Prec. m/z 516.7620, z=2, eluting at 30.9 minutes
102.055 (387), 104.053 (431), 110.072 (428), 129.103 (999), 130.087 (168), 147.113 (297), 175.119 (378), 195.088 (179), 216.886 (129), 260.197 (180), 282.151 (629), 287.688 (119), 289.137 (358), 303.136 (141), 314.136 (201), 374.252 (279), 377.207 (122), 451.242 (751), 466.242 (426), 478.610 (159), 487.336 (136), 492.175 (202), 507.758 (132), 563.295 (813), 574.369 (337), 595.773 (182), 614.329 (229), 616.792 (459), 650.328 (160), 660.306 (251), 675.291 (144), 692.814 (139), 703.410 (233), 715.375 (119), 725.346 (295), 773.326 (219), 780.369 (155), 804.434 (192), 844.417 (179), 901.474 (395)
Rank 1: MPSGRDELK (very high)
Modified residues: none
Molecular formula: C42H73N13O15S
Error: +2.4 ppm
Intensity explained: 34%
Bond coverage: 3 of 8
Protein match: Collagen alpha-1(VI) chain (Col6a1, Q04857)
Taxon: Mus musculus
Precursor neutral mass: 1031.509 Da
Assignments:
imm E: 102.055
imm M: 104.053
y1-H2O: 129.103
y1-NH3: 130.087
y1: 147.113
y2: 260.197
y8++: 451.242
prec-H2O++: 507.758
b7: 773.326
y8: 901.474
Likely co-fragmented peptide: LRNTETEESLAKR, charge 3, m/z 516.28; its peaks: y1 175.119, y3 374.252, y4 487.336, y5 574.369, b5 614.329, y6 703.410, b6 715.375, b7 844.417

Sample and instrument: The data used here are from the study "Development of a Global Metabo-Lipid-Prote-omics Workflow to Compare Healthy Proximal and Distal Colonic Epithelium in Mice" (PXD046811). The sample under study is from Mus musculus. Conditions of this sample: genotype: wild type; health: healthy. Protease: trypsin. Measured on Q Exactive HF-X (HCD).